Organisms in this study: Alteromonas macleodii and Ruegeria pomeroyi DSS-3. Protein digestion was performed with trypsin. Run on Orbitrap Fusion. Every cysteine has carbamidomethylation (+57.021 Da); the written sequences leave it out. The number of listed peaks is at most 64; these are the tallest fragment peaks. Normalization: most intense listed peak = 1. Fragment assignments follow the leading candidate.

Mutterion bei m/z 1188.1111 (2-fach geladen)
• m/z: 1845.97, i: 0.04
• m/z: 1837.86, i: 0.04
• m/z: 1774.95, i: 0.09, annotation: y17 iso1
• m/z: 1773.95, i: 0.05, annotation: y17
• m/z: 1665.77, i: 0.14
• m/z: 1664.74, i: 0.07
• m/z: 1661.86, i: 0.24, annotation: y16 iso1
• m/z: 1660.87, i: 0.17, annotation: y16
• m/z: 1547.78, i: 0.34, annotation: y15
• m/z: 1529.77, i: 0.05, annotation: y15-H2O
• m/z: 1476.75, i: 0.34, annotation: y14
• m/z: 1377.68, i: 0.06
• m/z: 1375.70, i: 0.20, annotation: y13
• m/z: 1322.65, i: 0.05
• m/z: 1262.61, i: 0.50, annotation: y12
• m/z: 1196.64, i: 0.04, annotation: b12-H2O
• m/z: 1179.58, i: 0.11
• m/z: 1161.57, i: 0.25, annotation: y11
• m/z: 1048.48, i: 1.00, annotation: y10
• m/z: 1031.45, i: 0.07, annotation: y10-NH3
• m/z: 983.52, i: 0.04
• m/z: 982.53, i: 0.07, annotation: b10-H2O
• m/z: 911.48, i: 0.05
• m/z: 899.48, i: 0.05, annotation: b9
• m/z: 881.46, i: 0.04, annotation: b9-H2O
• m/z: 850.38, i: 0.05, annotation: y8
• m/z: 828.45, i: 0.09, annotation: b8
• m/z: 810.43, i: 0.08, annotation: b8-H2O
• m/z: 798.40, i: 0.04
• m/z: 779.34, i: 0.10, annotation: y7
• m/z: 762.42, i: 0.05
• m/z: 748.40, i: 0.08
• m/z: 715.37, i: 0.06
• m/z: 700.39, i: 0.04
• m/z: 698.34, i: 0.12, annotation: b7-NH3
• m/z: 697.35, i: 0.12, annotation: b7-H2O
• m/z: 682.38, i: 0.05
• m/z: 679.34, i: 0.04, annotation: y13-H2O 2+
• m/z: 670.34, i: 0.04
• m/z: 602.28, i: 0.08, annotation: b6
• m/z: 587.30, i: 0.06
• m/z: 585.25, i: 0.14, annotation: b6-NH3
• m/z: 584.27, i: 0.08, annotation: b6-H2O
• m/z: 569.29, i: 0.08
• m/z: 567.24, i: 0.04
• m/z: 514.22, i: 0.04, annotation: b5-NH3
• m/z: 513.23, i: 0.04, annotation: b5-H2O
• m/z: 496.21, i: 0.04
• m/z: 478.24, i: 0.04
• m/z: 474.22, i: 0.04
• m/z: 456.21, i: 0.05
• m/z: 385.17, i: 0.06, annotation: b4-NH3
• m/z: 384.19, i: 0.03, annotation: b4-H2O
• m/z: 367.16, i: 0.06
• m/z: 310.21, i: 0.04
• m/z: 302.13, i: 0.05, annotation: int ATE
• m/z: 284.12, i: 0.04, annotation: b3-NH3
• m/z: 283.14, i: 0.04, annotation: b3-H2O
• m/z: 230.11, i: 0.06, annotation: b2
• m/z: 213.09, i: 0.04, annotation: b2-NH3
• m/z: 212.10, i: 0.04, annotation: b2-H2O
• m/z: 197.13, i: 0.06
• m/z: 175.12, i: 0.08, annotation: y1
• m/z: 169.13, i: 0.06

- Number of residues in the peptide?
  A total of 23 residues.

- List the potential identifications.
  QTATEALLATLTLPTAGCTQSAR
Probability: 99%

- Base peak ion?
  Ion: y10. m/z: 1048.48. Corresponds to the last 10 residues (PTAGCTQSAR), charge 1+.

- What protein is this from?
  FeS assembly protein SufD (SPO2017, Q5LRV6, Ruegeria pomeroyi), residues 8 to 30.

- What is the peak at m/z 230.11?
  That's b2 at m/z 230.11, in other words the first 2 residues (QT), charge 1+.

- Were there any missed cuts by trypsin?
  No.